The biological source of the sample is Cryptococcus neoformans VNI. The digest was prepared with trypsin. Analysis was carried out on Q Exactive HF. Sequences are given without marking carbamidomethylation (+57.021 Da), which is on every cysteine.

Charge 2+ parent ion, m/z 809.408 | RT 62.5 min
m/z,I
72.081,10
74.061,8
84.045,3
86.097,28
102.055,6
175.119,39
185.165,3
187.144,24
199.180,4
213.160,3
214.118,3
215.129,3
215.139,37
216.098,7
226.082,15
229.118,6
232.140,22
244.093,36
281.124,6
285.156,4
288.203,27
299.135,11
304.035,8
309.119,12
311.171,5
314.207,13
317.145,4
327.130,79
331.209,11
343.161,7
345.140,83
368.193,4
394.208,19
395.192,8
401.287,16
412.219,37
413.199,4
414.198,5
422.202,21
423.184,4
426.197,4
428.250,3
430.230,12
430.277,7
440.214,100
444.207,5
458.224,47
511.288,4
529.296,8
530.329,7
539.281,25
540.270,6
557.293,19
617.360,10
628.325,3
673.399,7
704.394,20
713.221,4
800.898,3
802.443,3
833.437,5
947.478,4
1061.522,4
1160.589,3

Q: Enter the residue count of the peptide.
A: Peptide length = 14 residues.

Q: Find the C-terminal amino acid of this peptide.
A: Arginine, written R.

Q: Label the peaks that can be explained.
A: 72.081 is V immonium, 74.061 is T immonium, 84.045 is E-18 immonium, 86.097 is L/I immonium, 102.055 is a1, 175.119 is y1, 185.165 is int. IV-28, 213.160 is int. IV, 214.118 is int. VN, 216.098 is a2, 226.082 is b2-18, 244.093 is b2, 288.203 is y2, 317.145 is a3, 327.130 is b3-18, 345.140 is b3, 401.287 is y3, 428.250 is int. NTIV, 430.230 is a4, 440.214 is b4-18, 458.224 is b4, 529.296 is a5, 530.329 is y4, 539.281 is b5-18, 540.270 is b5-17, 557.293 is b5, 617.360 is y5, 704.394 is y6, 800.898 is p-17^2+, 833.437 is y7, 947.478 is y8, 1061.522 is y9, 1160.589 is y10

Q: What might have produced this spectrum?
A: ENTIVNNESSEIIR, 0.99
Probable co-eluting peptide: TIVENAGEEGSVVVGR [z=2] - 215.139 is b2, 232.140 is y2, 314.207 is b3, 331.209 is y3, 430.277 is y4, 673.399 is y7, 802.443 is y8